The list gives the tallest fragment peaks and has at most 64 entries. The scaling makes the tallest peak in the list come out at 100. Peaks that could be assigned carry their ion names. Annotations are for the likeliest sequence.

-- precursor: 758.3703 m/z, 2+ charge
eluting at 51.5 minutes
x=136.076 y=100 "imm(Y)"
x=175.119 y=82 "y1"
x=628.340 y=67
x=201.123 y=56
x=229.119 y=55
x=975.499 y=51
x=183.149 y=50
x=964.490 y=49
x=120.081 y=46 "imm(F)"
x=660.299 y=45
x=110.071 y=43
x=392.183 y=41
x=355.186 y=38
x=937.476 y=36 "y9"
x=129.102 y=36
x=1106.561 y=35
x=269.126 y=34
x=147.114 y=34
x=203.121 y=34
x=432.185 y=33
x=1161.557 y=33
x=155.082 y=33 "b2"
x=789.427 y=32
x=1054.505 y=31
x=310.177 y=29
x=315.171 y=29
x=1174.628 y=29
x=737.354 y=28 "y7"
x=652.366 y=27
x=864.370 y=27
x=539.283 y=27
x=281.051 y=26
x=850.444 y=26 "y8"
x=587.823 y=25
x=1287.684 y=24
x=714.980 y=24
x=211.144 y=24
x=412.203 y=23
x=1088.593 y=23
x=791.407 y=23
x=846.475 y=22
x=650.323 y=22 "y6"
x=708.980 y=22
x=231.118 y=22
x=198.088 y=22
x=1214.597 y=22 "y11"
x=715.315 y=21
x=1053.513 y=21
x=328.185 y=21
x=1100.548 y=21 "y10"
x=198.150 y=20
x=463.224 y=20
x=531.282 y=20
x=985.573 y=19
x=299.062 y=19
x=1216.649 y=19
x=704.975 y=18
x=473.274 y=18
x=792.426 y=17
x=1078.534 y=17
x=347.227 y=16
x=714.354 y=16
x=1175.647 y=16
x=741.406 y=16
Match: PGFNYSLSPGSFSR
Conf.: 99%
PTMs: none | Molecular formula: C69H98N18O21 | Precursor error: +7.0 ppm | Backbone bonds with an ion: 8 of 13 | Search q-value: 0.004 | Neutral mass: 1514.726 Da | Cleavage: one end was not made by the enzyme

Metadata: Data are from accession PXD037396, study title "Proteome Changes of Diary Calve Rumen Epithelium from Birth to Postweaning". The sample was prepared from Bos taurus. Peptides were generated by digestion with trypsin. MS/MS on Q Exactive HF, fragmentation by HCD.